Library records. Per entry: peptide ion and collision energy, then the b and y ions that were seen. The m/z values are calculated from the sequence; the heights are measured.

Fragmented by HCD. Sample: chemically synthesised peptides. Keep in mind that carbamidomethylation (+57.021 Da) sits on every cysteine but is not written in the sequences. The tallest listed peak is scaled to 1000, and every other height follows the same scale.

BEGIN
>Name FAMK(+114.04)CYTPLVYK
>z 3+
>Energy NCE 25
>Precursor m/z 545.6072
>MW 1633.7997
Product m/z	I	assignment
147.113	40	y1
219.113	170	b2
296.649	10	b4++
310.194	180	y5++
350.153	30	b3
360.718	50	y6++
376.665	40	b5++
409.245	60	y3
458.196	30	b6++
508.720	160	b7++
522.265	20	y8++
592.291	40	b4
619.381	1000	y5
643.334	110	y9++
708.854	270	y10++
720.429	220	y6
744.373	90	y11++
752.322	60	b5
883.492	90	y7
915.385	60	b6
1016.433	50	b7
1043.523	50	y8
END

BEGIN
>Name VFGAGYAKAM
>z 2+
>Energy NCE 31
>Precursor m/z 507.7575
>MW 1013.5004
Product m/z	I	assignment
150.058	150	y1
221.095	110	y2
247.144	540	b2
304.166	450	b3
349.190	350	y3
356.178	20	y7++
420.228	220	y4
458.223	100	y9++
583.291	90	y5
640.312	320	y6
711.349	140	y7
768.371	1000	y8
865.457	30	b9
915.439	230	y9
END

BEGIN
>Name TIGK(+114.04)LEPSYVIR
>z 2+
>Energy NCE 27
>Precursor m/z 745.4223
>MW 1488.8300
Product m/z	I	assignment
175.119	80	y1
215.139	120	b2
272.160	30	b3
288.203	40	y2
387.271	40	y3
514.298	230	b4
550.335	20	y4
609.846	170	y9++
627.382	160	b5
637.367	30	y5
638.356	560	y10++
694.898	50	y11++
734.420	1000	y6
756.425	220	b6
853.478	10	b7
863.462	670	y7
976.546	950	y8
1103.573	10	b9
1202.642	20	b10
1218.684	30	y9
1275.706	340	y10
1315.726	20	b11
END

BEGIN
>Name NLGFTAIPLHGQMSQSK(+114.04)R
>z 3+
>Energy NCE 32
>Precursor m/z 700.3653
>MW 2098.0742
Product m/z	I	assignment
175.119	50	y1
228.134	530	b2
285.156	210	b3
417.257	10	y2
432.224	20	b4
504.289	30	y3
586.783	490	y9++
632.347	30	y4
643.325	70	y10++
691.852	1000	y11++
719.379	90	y5
748.394	200	y12++
783.912	100	y13++
834.436	170	y14++
850.420	110	y6
907.970	90	y15++
936.481	220	y16++
978.479	80	y7
1035.500	430	y8
1172.559	190	y9
1285.643	60	y10
1382.696	600	y11
1495.780	20	y12
END

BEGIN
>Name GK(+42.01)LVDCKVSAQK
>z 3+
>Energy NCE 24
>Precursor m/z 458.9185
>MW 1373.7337
Product m/z	I	assignment
147.113	30	y1
228.134	310	b2
341.218	90	b3
410.721	270	y7++
433.241	60	y4
468.234	140	y8++
517.769	350	y9++
532.309	50	y5
555.314	20	b5
574.311	1000	y10++
660.404	10	y6
820.435	20	y7
935.461	70	y8
END

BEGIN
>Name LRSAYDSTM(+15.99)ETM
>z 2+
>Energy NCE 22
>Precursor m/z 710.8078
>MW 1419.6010
Product m/z	I	assignment
150.058	170	y1
251.106	500	y2
270.192	60	b2
380.149	110	y3
428.262	60	b4
521.237	100	b9++
527.184	100	y4
585.758	490	b10++
591.325	180	b5
628.232	50	y5
636.282	1000	b11++
706.352	230	b6
715.264	50	y6
793.384	130	b7
830.291	40	y7
894.432	310	b8
993.354	30	y8
1041.467	420	b9
1151.423	40	y10
1170.510	680	b10
1271.557	110	b11
END

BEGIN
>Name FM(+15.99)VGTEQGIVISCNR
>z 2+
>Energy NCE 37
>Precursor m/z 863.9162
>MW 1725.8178
Product m/z	I	assignment
175.119	390	y1
289.162	90	y2
295.111	980	b2
449.193	100	y3
536.225	920	y4
649.309	1000	y5
748.377	930	y6
861.461	290	y7
918.483	980	y8
1046.541	740	y9
1175.584	520	y10
1276.631	460	y11
1333.653	780	y12
1432.721	710	y13
END

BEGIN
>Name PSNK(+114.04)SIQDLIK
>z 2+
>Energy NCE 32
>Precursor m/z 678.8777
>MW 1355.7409
Product m/z	I	assignment
147.113	730	y1
185.092	200	b2
260.197	540	y2
299.135	150	b3
371.198	20	b6++
373.281	290	y3
435.227	80	b7++
488.308	220	y4
492.741	460	b8++
529.814	180	y8++
541.273	350	b4
549.283	140	b9++
586.835	240	y9++
605.825	50	b10++
616.366	340	y5
628.305	190	b5
630.351	220	y10++
729.451	300	y6
741.389	300	b6
816.483	1000	y7
869.448	160	b7
984.474	450	b8
1058.620	310	y8
1097.559	490	b9
1172.663	270	y9
1210.643	180	b10
1259.695	410	y10
END

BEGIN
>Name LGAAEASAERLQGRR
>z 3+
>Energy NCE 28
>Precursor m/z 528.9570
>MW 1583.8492
Product m/z	I	assignment
171.113	270	b2
175.119	150	y1
242.150	180	b3
313.187	50	b4
393.246	20	y6++
442.230	30	b5
457.768	20	y7++
493.286	60	y8++
536.802	280	y9++
572.321	470	y10++
627.826	100	b13++
636.842	560	y11++
672.361	600	y12++
705.876	30	b14++
707.879	410	y13++
736.390	1000	y14++
END

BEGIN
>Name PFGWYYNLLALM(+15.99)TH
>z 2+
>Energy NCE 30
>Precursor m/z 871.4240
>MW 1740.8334
Product m/z	I	assignment
156.077	560	y1
245.128	590	b2
257.124	450	y2
302.150	1000	b3
404.160	440	y3
488.229	430	b4
517.244	350	y4
588.281	520	y5
651.293	280	b5
701.365	370	y6
814.449	140	y7
928.492	230	y8
1041.483	90	b8
1091.555	300	y9
1154.567	60	b9
1254.619	230	y10
1440.698	40	y11
1497.719	120	y12
END

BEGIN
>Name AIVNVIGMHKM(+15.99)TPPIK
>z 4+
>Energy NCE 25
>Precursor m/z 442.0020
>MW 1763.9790
Product m/z	I	assignment
147.113	50	y1
185.128	210	b2
284.197	30	b3
357.250	20	y3
385.872	20	y10+++
398.240	100	b4
423.567	40	y11+++
454.302	50	y4
456.589	20	y12+++
484.273	80	y8++
494.604	60	y13+++
497.308	140	b5
527.627	350	y14+++
549.794	40	y9++
565.321	20	y15+++
578.304	1000	y10++
634.846	660	y11++
684.381	500	y12++
702.385	20	y6
741.402	410	y13++
790.936	20	y14++
830.480	20	y7
END

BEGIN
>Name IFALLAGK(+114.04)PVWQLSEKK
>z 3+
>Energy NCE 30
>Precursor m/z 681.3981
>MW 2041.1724
Product m/z	I	assignment
147.113	130	y1
261.160	680	b2
275.208	110	y2
332.197	770	b3
445.281	250	b4
491.282	120	y4
557.816	140	y9++
604.366	120	y5
678.885	200	y10++
707.396	390	y11++
732.425	100	y6
742.915	840	y12++
799.457	720	y13++
855.999	360	y14++
891.517	790	y15++
918.504	190	y7
965.051	260	y16++
1017.573	50	y8
1114.625	1000	y9
1413.785	110	y11
END